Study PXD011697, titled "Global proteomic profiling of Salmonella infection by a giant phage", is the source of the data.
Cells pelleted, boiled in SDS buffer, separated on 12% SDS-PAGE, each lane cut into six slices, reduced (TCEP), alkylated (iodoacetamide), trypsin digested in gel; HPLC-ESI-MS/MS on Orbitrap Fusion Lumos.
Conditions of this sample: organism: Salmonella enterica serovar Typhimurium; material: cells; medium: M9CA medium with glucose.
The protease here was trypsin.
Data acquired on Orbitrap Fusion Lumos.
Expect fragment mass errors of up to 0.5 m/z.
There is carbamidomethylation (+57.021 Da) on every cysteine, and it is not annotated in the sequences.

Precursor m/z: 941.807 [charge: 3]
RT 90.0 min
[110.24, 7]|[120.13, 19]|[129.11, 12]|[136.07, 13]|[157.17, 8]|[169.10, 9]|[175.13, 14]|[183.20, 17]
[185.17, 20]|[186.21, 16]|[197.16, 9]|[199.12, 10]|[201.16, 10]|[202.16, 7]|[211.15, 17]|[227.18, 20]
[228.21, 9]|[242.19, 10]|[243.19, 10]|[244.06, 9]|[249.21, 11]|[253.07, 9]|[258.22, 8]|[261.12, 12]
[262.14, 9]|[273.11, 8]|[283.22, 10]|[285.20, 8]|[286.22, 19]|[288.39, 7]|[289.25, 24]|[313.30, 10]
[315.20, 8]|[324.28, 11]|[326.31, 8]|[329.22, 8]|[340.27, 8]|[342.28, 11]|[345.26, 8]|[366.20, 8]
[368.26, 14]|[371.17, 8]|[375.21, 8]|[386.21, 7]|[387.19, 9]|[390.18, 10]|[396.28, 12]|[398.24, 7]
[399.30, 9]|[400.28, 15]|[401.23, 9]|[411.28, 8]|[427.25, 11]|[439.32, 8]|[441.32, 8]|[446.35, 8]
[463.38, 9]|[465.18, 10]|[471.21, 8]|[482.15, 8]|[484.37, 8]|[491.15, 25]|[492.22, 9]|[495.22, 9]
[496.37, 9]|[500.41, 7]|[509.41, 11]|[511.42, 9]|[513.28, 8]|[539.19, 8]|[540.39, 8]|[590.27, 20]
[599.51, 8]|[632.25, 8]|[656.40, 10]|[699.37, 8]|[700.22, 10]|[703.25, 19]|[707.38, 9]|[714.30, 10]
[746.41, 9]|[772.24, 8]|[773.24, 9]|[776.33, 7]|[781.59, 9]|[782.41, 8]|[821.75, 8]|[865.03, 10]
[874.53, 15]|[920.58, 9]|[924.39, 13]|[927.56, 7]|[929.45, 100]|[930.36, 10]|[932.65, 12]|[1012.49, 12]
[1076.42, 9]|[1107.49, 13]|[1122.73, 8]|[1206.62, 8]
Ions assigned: 175.13 is y1+ +R, 289.25 is y3+ +GG, 491.15 is y5+ +SD, 590.27 is y6+ +V, 703.25 is y7+ +L, 929.45 is y9+ +PE, 1076.42 is y10+ +M(ox), 283.22 is b3+ +ANP, 396.28 is b4+ +I, 509.41 is b5+ +L, 656.40 is b6+ +F, 511.42 is b9++ +IHD, 874.53 is b18++, 386.21 is y4-H2O+, 387.19 is y4-NH3+, 169.10 is b2-NH3+, 110.24 is imm H, 120.13 is imm F, 492.22 is y5+ 13C, 930.36 is y9+ 13C
Leading candidate: ANPILFIHDVGAGGLSNAM(ox)PELVSDGGR, probability 0.99
PTMs: oxidation on M19 | Share of listed intensity explained: 31% | Backbone bonds with an ion: 12 of 27